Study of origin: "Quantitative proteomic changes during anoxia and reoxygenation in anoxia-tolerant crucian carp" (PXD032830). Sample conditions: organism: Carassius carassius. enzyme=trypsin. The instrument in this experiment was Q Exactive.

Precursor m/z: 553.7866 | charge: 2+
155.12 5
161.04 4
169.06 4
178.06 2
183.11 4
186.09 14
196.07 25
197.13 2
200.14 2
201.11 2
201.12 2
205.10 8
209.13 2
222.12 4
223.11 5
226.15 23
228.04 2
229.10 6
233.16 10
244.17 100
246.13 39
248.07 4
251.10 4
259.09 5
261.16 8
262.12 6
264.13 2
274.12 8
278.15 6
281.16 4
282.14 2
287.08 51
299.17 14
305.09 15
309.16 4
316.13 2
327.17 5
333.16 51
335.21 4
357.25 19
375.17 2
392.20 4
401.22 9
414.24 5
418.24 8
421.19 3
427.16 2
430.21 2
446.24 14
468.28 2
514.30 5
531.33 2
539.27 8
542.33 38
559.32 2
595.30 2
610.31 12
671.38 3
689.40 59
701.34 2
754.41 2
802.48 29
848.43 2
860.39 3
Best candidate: GSC[Carbamidomethyl]LFGQLPK (confident, 99%)
Modifications: carbamidomethylation on C3; Molecular formula: C49H79N13O14S; Matched intensity: 73%; Bond coverage: 5 of 9; Neutral mass: 1105.559 Da; Stretches of unproven order: G1-C3, G6-Q7, P9-K10
Ions assigned: 186.09 is internal-GQ, 205.10 is internal-FG, 226.15 is y2-H2O, 233.16 is internal-LF-CO, 244.17 is y2, 246.13 is internal-C[Carbamidomethyl]L-CO, 248.07 is internal-SC[Carbamidomethyl], 261.16 is internal-LF, 274.12 is internal-C[Carbamidomethyl]L, 287.08 is b3-H2O, 299.17 is internal-GQL, 305.09 is b3, 333.16 is internal-FGQ, 357.25 is y3, 421.19 is internal-C[Carbamidomethyl]LF, 446.24 is internal-LFGQ, 468.28 is y4-NH3, 542.33 is y5, 689.40 is y6, 802.48 is y7